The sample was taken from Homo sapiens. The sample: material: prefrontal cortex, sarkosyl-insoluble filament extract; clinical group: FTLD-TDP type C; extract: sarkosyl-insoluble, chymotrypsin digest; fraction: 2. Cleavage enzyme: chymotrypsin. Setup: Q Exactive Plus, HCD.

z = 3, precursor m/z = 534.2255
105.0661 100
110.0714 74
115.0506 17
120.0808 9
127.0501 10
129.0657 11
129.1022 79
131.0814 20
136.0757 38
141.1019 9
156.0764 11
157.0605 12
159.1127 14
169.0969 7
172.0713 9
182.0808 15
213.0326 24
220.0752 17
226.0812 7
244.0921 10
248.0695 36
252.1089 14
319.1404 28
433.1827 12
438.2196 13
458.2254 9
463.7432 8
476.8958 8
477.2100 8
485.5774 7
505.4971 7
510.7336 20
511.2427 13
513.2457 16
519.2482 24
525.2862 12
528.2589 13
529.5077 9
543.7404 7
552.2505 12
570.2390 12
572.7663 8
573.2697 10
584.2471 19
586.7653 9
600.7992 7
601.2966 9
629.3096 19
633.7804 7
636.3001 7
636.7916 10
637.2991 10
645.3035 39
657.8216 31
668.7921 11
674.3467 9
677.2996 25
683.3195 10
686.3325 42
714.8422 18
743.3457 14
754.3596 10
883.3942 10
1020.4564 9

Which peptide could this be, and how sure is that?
{"SC(+57.02)SVM(+15.99)HEALHNHY": "99%"}

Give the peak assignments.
[(110.0714, "imm. H"), (136.0757, "imm. Y"), (182.0808, "y1"), (220.0752, "a2"), (248.0695, "b2"), (319.1404, "y2"), (433.1827, "y3"), (510.7336, "y8²⁺"), (552.2505, "y9-CH4SO²⁺"), (570.2390, "y4"), (584.2471, "y9²⁺"), (633.7804, "y10²⁺"), (645.3035, "y11-CH4SO²⁺"), (668.7921, "y11-NH3²⁺"), (677.2996, "y11²⁺"), (683.3195, "y5"), (754.3596, "y6"), (883.3942, "y7"), (1020.4564, "y8")]

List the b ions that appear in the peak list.
b2.

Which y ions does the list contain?
y1, y2, y3, y4, y5, y6, y7, y8, y9, y10 and y11.

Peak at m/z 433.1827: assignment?
m/z 433.1827 is labelled y3, which refers to the last 3 residues (NHY), charge 1+.

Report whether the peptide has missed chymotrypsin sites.
1 in total, after L9.